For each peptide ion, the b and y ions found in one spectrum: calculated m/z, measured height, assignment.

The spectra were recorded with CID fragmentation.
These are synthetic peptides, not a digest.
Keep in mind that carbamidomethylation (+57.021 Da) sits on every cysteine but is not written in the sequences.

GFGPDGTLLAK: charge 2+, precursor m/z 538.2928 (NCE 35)
436.248  999 <y9^2>
871.488  340 <y9>
407.737  310 <y8^2>
474.198  160 <b5>
814.467  140 <y8>
509.782  100 <y10^2>
205.097  90 <b2>
602.387  90 <y6>
262.119  60 <b3>
218.150  50 <y2>
929.473  50 <b10>
331.234  40 <y3>
717.414  40 <y7>
858.436  40 <b9>
444.318  30 <y4>
545.366  20 <y5>
531.220  10 <b6>
745.352  10 <b8>

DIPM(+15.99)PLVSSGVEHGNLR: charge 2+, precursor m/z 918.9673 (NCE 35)
804.912  999 <y15^2>
861.454  160 <y16^2>
1055.523  140 <y10>
1364.728  140 <y13>
683.343  100 <b6>
725.369  40 <y6>
1154.591  40 <y11>
577.799  30 <y11^2>
596.326  30 <y5>
881.459  30 <y8>
968.491  30 <y9>
459.267  20 <y4>
756.385  20 <y14^2>
782.412  20 <b7>
570.259  10 <b5>
689.837  10 <b13^2>
718.348  10 <b14^2>
824.437  10 <y7>
869.444  10 <b8>
1013.497  10 <b10>
1378.667  10 <b13>

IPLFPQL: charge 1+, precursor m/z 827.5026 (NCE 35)
357.213  999 <y3>
471.297  370 <b4>
504.282  280 <y4>
696.408  280 <b6>
714.419  280 <y6>
568.349  50 <b5>
324.228  30 <b3>
260.160  20 <y2>
617.366  10 <y5>

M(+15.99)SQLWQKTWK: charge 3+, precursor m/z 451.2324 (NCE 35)
438.740  999 <y6^2>
603.292  866 <b9^2>
495.282  599 <y7^2>
559.311  466 <y8^2>
434.240  266 <y3>
345.700  200 <y5^2>
235.075  133 <b2>
281.671  133 <y4^2>
562.335  133 <y4>
690.393  133 <y5>
363.133  67 <b3>
476.217  67 <b4>

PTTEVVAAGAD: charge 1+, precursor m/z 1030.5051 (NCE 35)
897.468  999 <b10>
769.409  929 <b8>
826.430  440 <b9>
627.335  390 <b6>
698.372  390 <b7>
528.266  160 <b5>
429.198  90 <b4>
503.246  30 <y6>
602.314  20 <y7>
832.405  20 <y9>